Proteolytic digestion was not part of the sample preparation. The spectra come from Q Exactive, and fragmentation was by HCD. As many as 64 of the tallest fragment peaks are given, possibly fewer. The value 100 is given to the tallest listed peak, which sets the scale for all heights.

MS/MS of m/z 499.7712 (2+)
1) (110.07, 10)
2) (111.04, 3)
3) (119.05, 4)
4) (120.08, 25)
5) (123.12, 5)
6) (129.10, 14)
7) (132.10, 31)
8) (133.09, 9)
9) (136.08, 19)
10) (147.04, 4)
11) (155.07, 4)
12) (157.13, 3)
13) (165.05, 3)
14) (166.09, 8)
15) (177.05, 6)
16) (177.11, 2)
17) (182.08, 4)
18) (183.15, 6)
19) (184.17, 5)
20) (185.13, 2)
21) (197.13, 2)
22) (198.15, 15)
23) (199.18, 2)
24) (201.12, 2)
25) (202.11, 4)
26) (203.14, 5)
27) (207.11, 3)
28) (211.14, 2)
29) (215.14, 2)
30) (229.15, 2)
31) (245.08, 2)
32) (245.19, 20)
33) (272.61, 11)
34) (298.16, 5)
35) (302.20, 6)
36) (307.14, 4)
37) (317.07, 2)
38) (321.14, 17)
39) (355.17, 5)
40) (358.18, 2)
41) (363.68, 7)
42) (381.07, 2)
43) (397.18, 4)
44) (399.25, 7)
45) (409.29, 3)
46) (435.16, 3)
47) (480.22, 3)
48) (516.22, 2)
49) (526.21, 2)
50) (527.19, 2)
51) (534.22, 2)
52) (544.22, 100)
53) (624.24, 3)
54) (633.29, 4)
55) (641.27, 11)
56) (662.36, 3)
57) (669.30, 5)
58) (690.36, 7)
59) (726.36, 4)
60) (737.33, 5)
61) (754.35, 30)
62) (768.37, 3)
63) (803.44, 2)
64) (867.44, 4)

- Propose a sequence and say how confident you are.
  M(ox)PQGNPLLL
Assignment confidence: almost certain, 99%

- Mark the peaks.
  132.10 is y1; 245.19 is y2; 544.22 is b5; 641.27 is b6; 754.35 is b7; 867.44 is b8; 480.22 is b5-CH4SO; 526.21 is b5-H2O; 527.19 is b5-NH3; 624.24 is b6-NH3; 690.36 is b7-CH4SO; 737.33 is b7-NH3; 803.44 is b8-CH4SO; 726.36 is a7; 183.15 is internal-PL-CO; 211.14 is internal-PL; 397.18 is internal-PQGN

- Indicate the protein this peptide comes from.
  Sorting nexin-8 (SNX8, Q9Y5X2), residues 56 to 64.

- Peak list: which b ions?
  b5, b6, b7 and b8.